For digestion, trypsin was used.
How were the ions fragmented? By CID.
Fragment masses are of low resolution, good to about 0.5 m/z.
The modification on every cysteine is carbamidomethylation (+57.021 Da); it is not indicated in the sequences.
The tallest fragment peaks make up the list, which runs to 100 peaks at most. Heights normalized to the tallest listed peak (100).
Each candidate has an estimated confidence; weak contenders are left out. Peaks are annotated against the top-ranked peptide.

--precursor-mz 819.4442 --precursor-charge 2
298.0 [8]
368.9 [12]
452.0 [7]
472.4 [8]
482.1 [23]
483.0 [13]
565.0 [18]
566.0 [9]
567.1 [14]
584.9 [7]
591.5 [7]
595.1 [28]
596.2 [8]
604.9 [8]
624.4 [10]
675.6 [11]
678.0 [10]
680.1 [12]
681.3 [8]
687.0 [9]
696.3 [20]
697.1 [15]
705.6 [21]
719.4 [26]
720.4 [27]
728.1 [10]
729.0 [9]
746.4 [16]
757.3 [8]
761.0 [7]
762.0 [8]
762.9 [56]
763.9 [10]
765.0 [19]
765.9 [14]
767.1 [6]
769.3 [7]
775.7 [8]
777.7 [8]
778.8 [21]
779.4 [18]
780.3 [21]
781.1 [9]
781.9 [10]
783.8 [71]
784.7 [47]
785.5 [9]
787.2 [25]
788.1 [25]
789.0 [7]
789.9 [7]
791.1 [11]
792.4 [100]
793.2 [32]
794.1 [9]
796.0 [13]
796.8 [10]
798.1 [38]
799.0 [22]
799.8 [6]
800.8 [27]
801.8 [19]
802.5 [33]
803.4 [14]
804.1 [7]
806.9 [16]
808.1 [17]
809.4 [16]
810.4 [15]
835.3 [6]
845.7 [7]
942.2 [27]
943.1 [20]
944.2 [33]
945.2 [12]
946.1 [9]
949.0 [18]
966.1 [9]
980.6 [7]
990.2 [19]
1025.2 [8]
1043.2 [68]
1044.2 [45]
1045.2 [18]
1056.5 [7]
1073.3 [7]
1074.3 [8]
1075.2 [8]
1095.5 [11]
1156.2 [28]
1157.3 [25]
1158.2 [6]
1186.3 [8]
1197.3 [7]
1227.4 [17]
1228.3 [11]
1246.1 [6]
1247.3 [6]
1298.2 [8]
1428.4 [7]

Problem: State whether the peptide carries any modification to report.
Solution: No, none.

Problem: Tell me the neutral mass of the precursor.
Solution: 1636.874 Da, obtained as 2 × (m/z − 1.00728).

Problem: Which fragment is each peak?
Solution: 452.0 y4; 482.1 b5; 565.0 y5; 566.0 y5+i; 567.1 a6; 595.1 b6; 596.2 b6+i; 680.1 y6; 696.3 b7; 762.9 y14²⁺; 942.2 y8; 943.1 y8+i; 1025.2 y9-H2O; 1043.2 y9; 1044.2 y9+i; 1073.3 b10; 1156.2 y10; 1157.3 y10+i; 1186.3 b11; 1227.4 y11; 1228.3 y11+i

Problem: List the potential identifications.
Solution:
* LPEAAITYVDLYAAK [confident, 99%]

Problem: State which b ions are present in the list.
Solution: b5, b6, b7, b10 and b11.